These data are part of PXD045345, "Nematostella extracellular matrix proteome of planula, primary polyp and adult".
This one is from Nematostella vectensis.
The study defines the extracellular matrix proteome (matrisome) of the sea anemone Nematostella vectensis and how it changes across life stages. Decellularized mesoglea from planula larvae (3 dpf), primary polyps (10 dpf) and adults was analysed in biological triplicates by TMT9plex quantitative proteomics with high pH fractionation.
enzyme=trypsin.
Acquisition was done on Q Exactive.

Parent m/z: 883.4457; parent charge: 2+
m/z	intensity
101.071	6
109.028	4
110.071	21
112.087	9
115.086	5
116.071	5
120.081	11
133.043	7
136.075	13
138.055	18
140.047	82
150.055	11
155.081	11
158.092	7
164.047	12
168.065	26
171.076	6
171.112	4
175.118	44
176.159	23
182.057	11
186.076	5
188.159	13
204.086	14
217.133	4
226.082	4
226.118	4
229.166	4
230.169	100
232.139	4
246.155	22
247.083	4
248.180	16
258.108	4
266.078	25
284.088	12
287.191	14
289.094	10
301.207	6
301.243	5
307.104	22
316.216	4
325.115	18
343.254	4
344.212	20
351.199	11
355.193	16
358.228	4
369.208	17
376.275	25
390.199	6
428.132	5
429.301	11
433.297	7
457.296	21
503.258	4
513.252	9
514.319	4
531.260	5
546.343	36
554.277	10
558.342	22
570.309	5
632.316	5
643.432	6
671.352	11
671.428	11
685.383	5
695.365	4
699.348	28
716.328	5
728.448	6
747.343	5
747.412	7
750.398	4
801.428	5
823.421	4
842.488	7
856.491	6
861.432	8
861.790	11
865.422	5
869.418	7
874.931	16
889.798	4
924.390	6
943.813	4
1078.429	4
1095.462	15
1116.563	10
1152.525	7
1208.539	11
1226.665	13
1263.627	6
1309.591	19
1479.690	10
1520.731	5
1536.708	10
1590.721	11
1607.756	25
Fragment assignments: 175.118: y1 +R | 246.155: y2 +A | 503.258: y4 +QE | 924.390: y7 +C(cam)NF | 1095.462: y9 +GN | 1208.539: y10 +L | 1309.591: y11 +T | 1479.690: y13 +GI | 287.191: b1 +(tmt)-G | 344.212: b2 +G | 457.296: b3 +I | 558.342: b4 +T | 671.428: b5 +L | 728.448: b6 +G | 842.488: b7 +N | 1116.563: b9 +C(cam)N | 1263.627: b10 +F | 1520.731: b12 +QE | 158.092: y1-NH3 | 632.316: y5-H2O | 747.343: y6-NH3 | 1078.429: y9-NH3 | 316.216: a2 | 429.301: a3 | 643.432: a5 | 874.931: p-NH3^2+ | 101.071: immonium Q | 112.087: immonium R-NH3 | 120.081: immonium F | 133.043: immonium C(cam) | 230.169: whole tag
Top candidate: (tmt)-GGITLGNC(cam)NFQEAR [0.99]
Molecular formula: C71[13C]4H121N22[15N]O24S; Calculated monoisotopic mass: 1764.8780 Da; Precursor error: -0.7 ppm; Intensity explained: 36%; Bond coverage: 11 of 13; Residues the ladder does not order: C8-N9, Q11-E12